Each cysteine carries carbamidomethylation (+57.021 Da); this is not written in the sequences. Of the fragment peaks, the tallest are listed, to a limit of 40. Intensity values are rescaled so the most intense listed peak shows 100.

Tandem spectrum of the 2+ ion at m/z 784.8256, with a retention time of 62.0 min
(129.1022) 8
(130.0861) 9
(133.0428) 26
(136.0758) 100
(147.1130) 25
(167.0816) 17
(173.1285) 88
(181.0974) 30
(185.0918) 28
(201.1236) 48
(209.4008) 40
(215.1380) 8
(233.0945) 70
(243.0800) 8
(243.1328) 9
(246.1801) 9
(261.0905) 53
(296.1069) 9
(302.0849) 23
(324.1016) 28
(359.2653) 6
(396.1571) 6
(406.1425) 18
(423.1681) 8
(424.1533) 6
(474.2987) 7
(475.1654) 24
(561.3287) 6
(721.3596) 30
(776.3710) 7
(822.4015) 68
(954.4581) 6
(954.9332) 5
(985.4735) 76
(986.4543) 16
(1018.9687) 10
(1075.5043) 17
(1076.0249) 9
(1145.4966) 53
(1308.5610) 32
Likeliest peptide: EMYCYTCSDIVK (near certain, 99%)
Calculated mass: 1567.6357 Da; Precursor error: +0.6 ppm; Precursor neutral mass: 1567.637 Da; Stretches of unproven order: E1-M2
Peak labels: 129.10 y1-H2O, 130.09 y1-NH3, 133.04 imm. C(cam), 136.08 imm. Y, 147.11 y1, 233.09 a2, 243.08 b2-H2O, 246.18 y2, 261.09 b2, 296.11 internal YC-CO, 324.10 internal YC, 359.27 y3, 396.16 a3, 406.14 b3-H2O, 424.15 b3, 474.30 y4, 561.33 y5, 721.36 y6, 822.40 y7, 985.47 y8, 1145.50 y9, 1308.56 y10

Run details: Sampled organism(s): Arabidopsis thaliana. Sample conditions: strain: Columbia-0; genotype: wild type. Digestion was done with trypsin. The instrument was Q Exactive HF, and the fragmentation method was HCD.